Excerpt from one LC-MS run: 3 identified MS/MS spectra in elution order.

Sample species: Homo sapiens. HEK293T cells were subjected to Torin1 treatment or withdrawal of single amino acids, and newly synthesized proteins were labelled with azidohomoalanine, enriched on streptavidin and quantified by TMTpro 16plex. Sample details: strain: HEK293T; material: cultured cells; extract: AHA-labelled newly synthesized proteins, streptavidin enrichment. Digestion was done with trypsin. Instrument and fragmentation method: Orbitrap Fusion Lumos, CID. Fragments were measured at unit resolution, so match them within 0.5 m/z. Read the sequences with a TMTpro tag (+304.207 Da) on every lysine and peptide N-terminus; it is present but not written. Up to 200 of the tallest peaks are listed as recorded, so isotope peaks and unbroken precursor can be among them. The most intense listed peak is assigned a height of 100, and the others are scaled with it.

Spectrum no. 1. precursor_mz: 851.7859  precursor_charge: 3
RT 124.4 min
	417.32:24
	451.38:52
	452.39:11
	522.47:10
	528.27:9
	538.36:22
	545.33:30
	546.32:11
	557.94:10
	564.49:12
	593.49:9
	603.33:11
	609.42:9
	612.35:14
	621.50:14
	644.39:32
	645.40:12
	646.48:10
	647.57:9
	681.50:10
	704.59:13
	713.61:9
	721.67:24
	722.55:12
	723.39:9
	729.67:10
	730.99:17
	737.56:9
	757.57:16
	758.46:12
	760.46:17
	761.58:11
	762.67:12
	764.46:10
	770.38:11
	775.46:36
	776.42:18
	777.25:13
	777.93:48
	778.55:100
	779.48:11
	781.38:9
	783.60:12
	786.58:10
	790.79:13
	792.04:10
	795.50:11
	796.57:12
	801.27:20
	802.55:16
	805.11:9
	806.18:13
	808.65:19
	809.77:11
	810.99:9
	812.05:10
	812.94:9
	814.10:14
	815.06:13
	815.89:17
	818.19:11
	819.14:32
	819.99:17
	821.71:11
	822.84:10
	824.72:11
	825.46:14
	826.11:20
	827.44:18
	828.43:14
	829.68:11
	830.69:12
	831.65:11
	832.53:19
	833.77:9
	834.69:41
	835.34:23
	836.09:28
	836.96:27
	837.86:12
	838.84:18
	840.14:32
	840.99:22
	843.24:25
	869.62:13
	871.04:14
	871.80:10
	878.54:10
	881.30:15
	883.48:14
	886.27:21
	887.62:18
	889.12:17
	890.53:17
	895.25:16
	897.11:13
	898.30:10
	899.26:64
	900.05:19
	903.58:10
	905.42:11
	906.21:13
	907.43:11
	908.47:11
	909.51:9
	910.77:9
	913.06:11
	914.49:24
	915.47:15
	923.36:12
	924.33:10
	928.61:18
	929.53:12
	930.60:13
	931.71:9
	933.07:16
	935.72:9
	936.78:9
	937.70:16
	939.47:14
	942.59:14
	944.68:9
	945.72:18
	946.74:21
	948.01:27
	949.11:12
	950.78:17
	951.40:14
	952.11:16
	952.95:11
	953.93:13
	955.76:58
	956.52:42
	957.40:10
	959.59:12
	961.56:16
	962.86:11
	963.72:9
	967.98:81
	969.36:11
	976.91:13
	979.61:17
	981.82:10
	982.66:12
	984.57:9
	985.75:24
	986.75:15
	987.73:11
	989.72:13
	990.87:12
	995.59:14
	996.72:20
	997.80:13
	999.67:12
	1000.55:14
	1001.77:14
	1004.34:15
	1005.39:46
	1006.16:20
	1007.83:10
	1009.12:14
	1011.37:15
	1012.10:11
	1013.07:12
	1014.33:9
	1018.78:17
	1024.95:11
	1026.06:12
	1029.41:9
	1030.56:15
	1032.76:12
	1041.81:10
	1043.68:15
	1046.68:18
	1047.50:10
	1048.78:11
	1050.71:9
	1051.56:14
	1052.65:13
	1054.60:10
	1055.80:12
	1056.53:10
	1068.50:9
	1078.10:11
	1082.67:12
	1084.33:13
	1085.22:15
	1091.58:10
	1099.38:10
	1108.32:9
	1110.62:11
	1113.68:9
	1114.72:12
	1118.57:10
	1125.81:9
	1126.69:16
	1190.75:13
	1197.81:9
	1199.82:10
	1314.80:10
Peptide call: YM(ox)SVNQAAQQLLEIVQNQR
Match probability: 90%
Fragment assignments: 899.26 [b13++]; 955.76 [b14++]; 777.93 [b11++]; 1005.39 [b15++]; 834.69 [b12++]; 644.39 [y5]; 545.33 [y4]; 417.32 [y3]; 757.57 [y6]; 1043.68 [y18++ or b6]; 645.40 [y5 M+1]; 999.67 [y8]; 546.32 [y4 M+1]

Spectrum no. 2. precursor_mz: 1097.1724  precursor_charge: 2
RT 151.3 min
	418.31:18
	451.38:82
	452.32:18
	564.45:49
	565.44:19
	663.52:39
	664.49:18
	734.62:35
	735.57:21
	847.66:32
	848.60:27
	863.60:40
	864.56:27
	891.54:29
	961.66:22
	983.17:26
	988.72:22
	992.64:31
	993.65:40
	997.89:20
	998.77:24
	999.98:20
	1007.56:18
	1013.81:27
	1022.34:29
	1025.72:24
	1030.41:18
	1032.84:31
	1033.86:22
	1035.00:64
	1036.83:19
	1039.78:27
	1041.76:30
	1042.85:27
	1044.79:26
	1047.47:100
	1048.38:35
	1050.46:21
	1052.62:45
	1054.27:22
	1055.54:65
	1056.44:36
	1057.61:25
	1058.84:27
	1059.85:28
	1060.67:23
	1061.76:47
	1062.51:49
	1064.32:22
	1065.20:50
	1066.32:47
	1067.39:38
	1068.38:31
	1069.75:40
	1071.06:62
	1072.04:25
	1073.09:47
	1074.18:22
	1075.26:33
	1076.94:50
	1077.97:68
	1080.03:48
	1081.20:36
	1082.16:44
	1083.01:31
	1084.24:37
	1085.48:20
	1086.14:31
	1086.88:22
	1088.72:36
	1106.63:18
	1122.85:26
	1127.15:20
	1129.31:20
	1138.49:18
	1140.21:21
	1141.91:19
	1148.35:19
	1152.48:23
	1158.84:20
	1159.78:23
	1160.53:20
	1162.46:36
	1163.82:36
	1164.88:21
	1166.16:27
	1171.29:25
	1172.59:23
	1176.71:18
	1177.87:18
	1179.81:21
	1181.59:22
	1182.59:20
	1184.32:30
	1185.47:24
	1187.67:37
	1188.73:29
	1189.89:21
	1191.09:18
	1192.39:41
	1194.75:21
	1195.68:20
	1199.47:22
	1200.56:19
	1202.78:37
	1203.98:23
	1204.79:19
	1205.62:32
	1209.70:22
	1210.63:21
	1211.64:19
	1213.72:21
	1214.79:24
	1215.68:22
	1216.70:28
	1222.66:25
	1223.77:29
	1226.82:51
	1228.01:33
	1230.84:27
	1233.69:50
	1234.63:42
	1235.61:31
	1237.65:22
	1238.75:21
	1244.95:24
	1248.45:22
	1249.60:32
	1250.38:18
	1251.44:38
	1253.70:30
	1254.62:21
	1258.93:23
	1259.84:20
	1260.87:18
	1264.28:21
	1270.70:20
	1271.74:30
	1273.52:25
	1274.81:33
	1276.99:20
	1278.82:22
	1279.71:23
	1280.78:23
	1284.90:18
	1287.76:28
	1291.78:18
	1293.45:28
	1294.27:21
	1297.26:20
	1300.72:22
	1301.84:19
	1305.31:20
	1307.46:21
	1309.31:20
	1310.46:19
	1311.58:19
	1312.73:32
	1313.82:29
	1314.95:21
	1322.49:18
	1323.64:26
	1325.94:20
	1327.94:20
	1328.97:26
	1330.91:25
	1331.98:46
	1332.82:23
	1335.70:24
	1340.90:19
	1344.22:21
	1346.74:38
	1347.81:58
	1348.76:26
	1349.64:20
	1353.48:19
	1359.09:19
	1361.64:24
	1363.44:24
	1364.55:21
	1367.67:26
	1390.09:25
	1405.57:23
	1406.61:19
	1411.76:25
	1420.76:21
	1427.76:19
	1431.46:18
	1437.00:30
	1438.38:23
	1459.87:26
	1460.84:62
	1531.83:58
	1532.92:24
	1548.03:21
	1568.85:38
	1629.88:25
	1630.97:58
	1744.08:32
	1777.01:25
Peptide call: LTQTDELGALLAVLK
Match probability: 90%
Fragment assignments: 451.38 [y1]; 1233.69 [b9]; 564.45 [y2]; 1234.63 [b9 M+1]; 863.60 [b5]; 663.52 [y3]; 1346.74 [b10]; 734.62 [y4]; 847.66 [y5]; 992.64 [b6]; 1216.70 [b9-NH3]; 864.56 [b5 M+1]; 1459.87 [b11]; 1330.91 [y10]; 1629.88 [b13]; 735.57 [y4 M+1]; 565.44 [y2 M+1]; 664.49 [y3 M+1]; 418.31 [b1]; 452.32 [y1 M+1]

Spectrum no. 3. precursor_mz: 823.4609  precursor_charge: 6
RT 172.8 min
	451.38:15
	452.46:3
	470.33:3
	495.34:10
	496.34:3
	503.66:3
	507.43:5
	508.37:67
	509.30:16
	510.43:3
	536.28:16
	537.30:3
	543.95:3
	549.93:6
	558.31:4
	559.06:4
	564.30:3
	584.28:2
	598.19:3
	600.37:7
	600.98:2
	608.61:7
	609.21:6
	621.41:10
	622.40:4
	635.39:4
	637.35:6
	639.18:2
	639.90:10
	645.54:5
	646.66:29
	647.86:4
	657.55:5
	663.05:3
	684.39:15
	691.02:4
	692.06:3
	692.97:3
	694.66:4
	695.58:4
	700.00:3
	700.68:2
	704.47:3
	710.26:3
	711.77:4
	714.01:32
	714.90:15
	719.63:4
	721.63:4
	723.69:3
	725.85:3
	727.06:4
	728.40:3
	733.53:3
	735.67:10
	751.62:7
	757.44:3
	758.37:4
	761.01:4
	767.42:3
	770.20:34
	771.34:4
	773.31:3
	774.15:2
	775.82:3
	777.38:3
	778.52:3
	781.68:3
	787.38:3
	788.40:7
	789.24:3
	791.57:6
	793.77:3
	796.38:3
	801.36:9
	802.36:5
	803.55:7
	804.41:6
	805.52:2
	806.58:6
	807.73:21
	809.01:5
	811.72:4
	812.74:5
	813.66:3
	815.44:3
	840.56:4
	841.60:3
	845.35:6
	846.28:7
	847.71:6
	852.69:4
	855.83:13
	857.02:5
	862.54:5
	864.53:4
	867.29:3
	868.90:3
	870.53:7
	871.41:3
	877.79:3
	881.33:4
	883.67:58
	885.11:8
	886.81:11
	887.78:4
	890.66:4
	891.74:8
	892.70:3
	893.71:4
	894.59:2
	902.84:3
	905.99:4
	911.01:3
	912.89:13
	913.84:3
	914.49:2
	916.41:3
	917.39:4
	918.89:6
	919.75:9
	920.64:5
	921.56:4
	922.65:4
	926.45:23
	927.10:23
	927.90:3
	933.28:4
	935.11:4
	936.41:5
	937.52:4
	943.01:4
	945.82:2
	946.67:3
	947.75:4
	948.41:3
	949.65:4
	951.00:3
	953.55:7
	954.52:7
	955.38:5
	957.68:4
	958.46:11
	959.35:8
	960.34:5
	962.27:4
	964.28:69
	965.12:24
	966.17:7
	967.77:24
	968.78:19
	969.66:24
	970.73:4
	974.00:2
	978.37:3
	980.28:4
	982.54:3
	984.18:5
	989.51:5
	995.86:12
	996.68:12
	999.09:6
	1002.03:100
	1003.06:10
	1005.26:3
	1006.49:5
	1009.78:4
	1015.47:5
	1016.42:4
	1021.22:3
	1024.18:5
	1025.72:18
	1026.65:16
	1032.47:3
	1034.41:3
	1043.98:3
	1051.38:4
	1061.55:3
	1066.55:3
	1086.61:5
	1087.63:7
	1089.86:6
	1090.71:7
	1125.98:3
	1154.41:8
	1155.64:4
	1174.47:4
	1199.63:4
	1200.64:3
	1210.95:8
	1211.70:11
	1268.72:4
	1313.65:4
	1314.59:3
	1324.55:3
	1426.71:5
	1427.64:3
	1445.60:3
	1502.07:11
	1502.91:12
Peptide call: VNLSQDLEHQLQNIIQELNLEILPPPEDPSVPVALNIGK
Match probability: 90%
Fragment assignments: 508.37 [y2]; 967.77 [y16++]; 1025.72 [b15++]; 509.30 [y2 M+1]; 451.38 [y1]; 855.83 [b12++]; 912.89 [b13++]; 1502.07 [b23++]; 621.41 [y3]; 919.75 [y6]; 1210.95 [b18++]; 920.64 [y6 M+1]; 622.40 [y3 M+1]; 452.46 [y1 M+1]